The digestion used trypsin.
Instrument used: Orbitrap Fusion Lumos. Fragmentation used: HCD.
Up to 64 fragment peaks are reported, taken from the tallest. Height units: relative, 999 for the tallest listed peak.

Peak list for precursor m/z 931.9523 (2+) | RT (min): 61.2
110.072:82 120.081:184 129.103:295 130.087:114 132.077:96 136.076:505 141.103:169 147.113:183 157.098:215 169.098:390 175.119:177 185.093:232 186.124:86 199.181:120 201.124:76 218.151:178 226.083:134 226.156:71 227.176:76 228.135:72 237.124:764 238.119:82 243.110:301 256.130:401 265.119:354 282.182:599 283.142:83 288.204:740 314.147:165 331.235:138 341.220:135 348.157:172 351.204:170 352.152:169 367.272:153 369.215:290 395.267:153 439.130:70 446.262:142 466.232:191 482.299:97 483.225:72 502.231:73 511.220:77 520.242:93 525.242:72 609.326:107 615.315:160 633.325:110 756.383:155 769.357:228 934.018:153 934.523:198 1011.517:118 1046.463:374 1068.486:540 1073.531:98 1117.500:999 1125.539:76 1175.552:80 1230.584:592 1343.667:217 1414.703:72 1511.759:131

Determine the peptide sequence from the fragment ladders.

The precursor's neutral mass is 1861.890 Da, given m/z 931.9523 and charge 2+.

y fragments, read from the C-terminus, starting with one water and one proton (19.018):
y1 147.113: +128.095 = K
y2 218.151: +71.038 = A
y3 331.235: +113.084 = L/I
y4 446.262: +115.027 = D
y5 609.326: +163.064 = Y
y6 769.357: +160.031 = C(+57.02)
y8 1046.463: +277.106 = a gap that fits N + Y (order open)
y9 1117.500: +71.037 = A
y10 1230.584: +113.084 = L/I
y11 1343.667: +113.083 = L/I
y12 1414.703: +71.036 = A
y13 1511.759: +97.056 = P
Remainder from the last y ion to MH+: 351.14 = an unassigned stretch

The b-ion series, read from the N-terminus, with a start of 1.007 (one proton):
b2 265.119: +264.112 = a gap that fits T + Y (order open)
b3 352.152: +87.033 = S
b5 520.242: +168.090 = a gap that fits A + P (order open)
b6 633.325: +113.083 = L/I

The steps fix [264.112]SPALLA[277.106]C[Carbamidomethyl]YDLAK, where a mass stands for residues that they leave open. L is written for L/I.

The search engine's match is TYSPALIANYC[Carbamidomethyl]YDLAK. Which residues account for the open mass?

TY weighs 264.111, for the gap of 264.112.
NY weighs 277.106, for the gap of 277.106.
The whole peptide comes to 1861.892 Da, against 1861.890 measured.

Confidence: 0.99
Interpreted peaks: 129.103 = y1-H2O | 130.087 = y1-NH3 | 136.076 = immonium Y | 141.103 = internal-PA-CO | 147.113 = y1 | 157.098 = internal-SP-CO | 169.098 = internal-PA | 185.093 = internal-SP | 199.181 = internal-LI-CO | 201.124 = y2-NH3 | 218.151 = y2 | 227.176 = internal-LI | 237.124 = a2 | 238.119 = internal-SPA-H2O | 256.130 = internal-SPA | 265.119 = b2 | 282.182 = internal-PAL | 331.235 = y3 | 348.157 = internal-YSP | 352.152 = b3 | 369.215 = internal-SPAL | 395.267 = internal-PALI | 439.130 = internal-C[Carbamidomethyl]YD | 446.262 = y4 | 502.231 = b5-H2O | 520.242 = b5 | 609.326 = y5 | 615.315 = b6-H2O | 633.325 = b6 | 756.383 = y13++ | 769.357 = y6 | 1046.463 = y8 | 1117.500 = y9 | 1230.584 = y10 | 1343.667 = y11 | 1414.703 = y12 | 1511.759 = y13